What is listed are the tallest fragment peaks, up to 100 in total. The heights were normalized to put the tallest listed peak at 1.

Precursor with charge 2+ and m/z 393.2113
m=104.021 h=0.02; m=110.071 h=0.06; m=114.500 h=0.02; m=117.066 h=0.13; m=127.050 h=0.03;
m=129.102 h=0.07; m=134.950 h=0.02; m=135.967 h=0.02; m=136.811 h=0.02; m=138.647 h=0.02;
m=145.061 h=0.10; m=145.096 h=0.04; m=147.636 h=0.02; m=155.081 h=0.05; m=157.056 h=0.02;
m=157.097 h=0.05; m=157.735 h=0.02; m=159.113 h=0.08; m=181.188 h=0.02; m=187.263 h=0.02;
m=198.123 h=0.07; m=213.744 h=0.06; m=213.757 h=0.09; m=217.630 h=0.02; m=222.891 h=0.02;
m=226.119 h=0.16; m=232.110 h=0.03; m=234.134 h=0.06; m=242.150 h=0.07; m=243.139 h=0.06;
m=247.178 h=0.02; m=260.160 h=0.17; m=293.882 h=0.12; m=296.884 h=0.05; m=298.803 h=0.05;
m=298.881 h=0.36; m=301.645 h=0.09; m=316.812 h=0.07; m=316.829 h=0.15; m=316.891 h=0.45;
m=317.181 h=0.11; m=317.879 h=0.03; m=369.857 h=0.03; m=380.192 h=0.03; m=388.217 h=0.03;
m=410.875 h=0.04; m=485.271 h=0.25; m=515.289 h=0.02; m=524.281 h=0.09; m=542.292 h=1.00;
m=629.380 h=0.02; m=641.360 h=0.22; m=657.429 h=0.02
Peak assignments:
y2 260.160
y3 317.181
y4 388.217
y5 485.271
y5²⁺ 243.139
y6 542.292
y7 641.360
b2 145.061
y1-H2O 129.102
y2-H2O 242.150
b2-H2O 127.050
b3-H2O 226.119
b5-H2O 380.192
a2 117.066
int(GP) 155.081
int(VG) 157.097
Peptide: GSVGPAGP(ox)K
Match confidence: 75%

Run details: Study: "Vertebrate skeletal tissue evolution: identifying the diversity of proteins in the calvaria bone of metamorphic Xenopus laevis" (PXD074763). Biological source: Xenopus laevis. Sample conditions: material: calvaria bone (frontoparietal); time: stage NF60 (metamorphic tadpole). Enzyme: trypsin. What were the spectra measured on? Q Exactive HF-X. Fragments with a clear isotope pattern were recalculated as singly charged ions.